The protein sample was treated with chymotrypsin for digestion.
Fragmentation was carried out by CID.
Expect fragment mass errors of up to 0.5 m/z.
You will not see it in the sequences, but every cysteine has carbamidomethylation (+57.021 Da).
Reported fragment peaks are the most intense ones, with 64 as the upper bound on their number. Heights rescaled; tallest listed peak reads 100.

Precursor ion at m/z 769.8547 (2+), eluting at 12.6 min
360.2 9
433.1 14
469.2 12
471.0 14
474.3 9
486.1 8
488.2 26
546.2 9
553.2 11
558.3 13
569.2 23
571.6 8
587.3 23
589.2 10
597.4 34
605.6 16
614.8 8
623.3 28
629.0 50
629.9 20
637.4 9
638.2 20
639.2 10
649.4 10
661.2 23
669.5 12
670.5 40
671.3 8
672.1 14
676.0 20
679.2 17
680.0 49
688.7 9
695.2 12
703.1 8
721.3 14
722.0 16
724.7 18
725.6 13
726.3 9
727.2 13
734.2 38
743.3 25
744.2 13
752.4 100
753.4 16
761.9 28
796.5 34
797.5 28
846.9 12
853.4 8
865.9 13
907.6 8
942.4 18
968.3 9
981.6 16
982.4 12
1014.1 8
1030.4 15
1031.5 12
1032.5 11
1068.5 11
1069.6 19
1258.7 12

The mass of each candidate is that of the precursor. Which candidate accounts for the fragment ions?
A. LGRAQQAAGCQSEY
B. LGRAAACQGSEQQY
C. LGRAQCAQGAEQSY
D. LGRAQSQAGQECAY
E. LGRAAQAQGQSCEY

E = LGRAAQAQGQSCEY. b and y ion matches: 7 for A, 3 for B, 5 for C, 3 for D and 12 for E.

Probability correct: 99%
Assignments:
y4: 558.3
y6: 743.3
y8: 942.4
b5: 469.2
b6: 597.4
b8: 796.5
b10: 981.6
b11: 1068.5
y6-NH3: 726.3
y7-H2O or b9: 853.4
y6 13C: 744.2
b10 13C: 982.4